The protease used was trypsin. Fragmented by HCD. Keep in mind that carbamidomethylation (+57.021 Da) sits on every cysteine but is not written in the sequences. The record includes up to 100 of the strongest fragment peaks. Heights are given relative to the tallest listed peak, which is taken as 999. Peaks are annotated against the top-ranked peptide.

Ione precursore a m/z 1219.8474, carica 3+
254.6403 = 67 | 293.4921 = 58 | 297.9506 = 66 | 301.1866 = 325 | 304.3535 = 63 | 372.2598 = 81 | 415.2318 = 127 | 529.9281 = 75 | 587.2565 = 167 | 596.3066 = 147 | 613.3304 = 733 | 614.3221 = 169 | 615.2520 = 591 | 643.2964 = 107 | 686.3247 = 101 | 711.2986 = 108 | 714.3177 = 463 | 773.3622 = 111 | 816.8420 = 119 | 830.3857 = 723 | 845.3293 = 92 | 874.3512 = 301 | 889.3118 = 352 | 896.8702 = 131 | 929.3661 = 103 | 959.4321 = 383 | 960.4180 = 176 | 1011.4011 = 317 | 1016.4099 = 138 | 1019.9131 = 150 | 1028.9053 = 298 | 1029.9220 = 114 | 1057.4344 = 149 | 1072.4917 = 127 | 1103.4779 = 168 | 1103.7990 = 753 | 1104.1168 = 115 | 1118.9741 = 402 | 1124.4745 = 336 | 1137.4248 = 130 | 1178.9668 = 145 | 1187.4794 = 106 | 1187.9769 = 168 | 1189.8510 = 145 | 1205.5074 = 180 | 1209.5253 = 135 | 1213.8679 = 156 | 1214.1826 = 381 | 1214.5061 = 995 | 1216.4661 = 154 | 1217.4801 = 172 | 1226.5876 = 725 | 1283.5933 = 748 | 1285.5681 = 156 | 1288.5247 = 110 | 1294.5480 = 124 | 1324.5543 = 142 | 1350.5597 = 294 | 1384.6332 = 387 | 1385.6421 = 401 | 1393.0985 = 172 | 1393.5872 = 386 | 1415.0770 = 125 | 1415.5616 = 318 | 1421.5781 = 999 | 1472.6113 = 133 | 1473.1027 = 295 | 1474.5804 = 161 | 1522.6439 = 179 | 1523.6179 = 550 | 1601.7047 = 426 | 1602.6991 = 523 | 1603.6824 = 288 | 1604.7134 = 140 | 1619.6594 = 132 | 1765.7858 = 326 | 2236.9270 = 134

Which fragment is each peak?
y3 (301.1866), y4 (415.2318), y6 (613.3304), y7 (773.3622), y8 (830.3857), y9 (959.4321), y10 (1072.4917), y12 (1226.5876), y13 (1283.5933), y14 (1384.6332), y16 (1601.7047), y21 (2236.9270), y21++ (1118.9741), y26++ (1472.6113), b6 (615.2520), b7 (714.3177), b8 (874.3512), b9 (1011.4011), b10 (1124.4745), b12 (1421.5781), b12++ (711.2986), b14++ (816.8420), b15++ (896.8702), b17++ (1028.9053), b18++ (1057.4344), b19++ (1137.4248), b20++ (1187.9769), b21++ (1216.4661), y6-NH3 (596.3066), b17-H2O++ (1019.9131), b20-H2O++ (1178.9668), a6 (587.2565), a7 (686.3247), a12 (1393.5872), p-NH3+++ (1214.1826), y14 M+1 (1385.6421), y26++ M+1 (1473.1027), y16 M+1 (1602.6991)

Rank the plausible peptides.
YADAGHVCHLCHPNCTYGCTGPGLEGCPTNGPK [high, 99%]

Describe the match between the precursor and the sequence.
Calculated m/z 1219.8443 implies an error of +2.5 ppm.

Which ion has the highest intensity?
The annotation at m/z 1421.5781 is b12, which stands for the first 12 residues (YADAGHVCHLCH), charge 1+.

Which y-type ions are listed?
y3, y4, y6, y7, y8, y9, y10, y12, y13, y14, y16, y21 and y26.